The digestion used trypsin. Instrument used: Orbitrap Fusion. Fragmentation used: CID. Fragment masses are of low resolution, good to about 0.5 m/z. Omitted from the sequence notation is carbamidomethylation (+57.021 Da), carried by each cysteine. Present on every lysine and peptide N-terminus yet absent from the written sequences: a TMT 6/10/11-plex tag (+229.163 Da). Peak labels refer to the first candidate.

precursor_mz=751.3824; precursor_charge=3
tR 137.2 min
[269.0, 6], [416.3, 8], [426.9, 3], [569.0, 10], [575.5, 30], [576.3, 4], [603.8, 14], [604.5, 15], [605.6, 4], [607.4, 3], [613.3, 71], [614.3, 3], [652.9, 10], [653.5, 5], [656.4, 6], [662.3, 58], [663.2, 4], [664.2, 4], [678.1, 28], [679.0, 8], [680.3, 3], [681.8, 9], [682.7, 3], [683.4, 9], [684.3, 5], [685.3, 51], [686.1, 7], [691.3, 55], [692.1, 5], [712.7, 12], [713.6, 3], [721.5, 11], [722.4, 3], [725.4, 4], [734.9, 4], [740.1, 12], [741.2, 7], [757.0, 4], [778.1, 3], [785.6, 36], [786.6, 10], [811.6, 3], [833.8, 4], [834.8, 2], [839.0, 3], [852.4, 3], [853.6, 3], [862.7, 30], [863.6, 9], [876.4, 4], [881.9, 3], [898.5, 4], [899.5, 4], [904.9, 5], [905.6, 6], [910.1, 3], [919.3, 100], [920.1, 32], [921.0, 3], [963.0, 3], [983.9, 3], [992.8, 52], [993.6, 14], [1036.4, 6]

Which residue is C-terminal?
Tyrosine [Y].

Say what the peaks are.
269.0 = y2, 416.3 = y3, 683.4 = y6, 740.1 = y7, 811.6 = y8, 898.5 = y9, 852.4 = b6, 569.0 = b8^2, 604.5 = b9^2, 678.1 = b10^2, 721.5 = b11^2, 757.0 = b12^2, 785.6 = b13^2, 862.7 = b15^2, 575.5 = b15^3, 919.3 = b16^2, 613.3 = b16^3, 992.8 = b17^2, 691.3 = b18^3, 712.7 = b11-H2O^2, 662.3 = b17^3 or b4-H2O, 741.2 = y7+i

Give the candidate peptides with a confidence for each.
SLLHGDFHAFSAGPGLFSY
Confidence: 99%
Other possibilities: -

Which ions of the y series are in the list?
y2, y3, y6, y7, y8 and y9.

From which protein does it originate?
Amino acid transporter heavy chain SLC3A2 (SLC3A2, P08195), residues 535 to 553.

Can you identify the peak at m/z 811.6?
m/z 811.6 is identified as y8, representing the last 8 residues (AGPGLFSY), charge 1+.